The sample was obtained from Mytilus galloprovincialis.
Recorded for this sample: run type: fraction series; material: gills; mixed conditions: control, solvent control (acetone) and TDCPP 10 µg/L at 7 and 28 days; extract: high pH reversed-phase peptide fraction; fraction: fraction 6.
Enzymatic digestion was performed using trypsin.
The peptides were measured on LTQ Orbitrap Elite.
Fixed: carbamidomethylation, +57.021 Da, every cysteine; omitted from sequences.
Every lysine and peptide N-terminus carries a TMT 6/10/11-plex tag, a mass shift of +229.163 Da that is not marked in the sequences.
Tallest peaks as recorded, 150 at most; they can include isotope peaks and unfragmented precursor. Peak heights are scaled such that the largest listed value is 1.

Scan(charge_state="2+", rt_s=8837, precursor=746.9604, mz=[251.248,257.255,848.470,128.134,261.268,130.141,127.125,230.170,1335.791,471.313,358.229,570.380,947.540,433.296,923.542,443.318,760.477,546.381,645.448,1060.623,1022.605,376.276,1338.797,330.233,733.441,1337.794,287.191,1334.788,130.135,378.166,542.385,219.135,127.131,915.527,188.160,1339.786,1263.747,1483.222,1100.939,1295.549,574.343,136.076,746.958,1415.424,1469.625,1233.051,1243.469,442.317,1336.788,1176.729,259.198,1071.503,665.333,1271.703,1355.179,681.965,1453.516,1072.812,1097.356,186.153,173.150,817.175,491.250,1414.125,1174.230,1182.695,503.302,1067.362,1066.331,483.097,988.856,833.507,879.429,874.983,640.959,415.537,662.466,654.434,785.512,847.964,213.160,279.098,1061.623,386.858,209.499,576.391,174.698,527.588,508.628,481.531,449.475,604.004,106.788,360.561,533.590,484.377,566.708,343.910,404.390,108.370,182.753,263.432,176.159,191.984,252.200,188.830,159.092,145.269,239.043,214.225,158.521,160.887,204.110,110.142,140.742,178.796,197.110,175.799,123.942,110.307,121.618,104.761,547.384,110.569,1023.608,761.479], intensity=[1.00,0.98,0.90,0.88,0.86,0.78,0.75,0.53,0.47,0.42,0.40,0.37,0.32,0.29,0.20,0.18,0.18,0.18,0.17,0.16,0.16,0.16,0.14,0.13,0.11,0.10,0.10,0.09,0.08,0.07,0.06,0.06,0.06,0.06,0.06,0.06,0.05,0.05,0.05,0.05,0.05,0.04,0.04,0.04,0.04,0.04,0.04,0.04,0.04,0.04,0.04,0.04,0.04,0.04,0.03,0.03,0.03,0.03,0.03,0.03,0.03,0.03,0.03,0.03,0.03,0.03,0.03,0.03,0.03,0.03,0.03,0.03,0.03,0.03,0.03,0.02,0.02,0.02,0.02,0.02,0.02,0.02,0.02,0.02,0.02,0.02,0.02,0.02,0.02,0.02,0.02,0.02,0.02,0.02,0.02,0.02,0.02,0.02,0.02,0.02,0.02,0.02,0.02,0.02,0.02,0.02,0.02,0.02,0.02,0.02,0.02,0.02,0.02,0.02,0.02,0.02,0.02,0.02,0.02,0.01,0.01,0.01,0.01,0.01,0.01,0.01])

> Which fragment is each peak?
376.276 y1 +K, 433.296 y2 +G, 546.381 y3 +I, 645.448 y4 +V, 760.477 y5 +D, 923.542 y6 +Y, 1022.605 y7 +V, 287.191 b1 +G, 358.229 b2 +A, 471.313 b3 +I, 570.380 b4 +V, 733.441 b5 +Y, 848.470 b6 +D, 947.540 b7 +V, 1060.623 b8 +I, 259.198 a1, 330.233 a2, 443.318 a3, 542.385 a4, 746.958 parent++, 213.160 internal IV, 279.098 internal YD, 378.166 internal VYD, 491.250 internal IVYD, 136.076 immonium Y, 230.170 whole tag, 127.125 tag reporter, 127.131 tag reporter, 128.134 tag reporter, 130.135 tag reporter, 130.141 tag reporter, 547.384 y3 M+1, 761.479 y5 M+1, 1023.608 y7 M+1, 1061.623 b8 M+1

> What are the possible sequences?
GAIVYDVIGK
Reliability: 99%
Could also be: none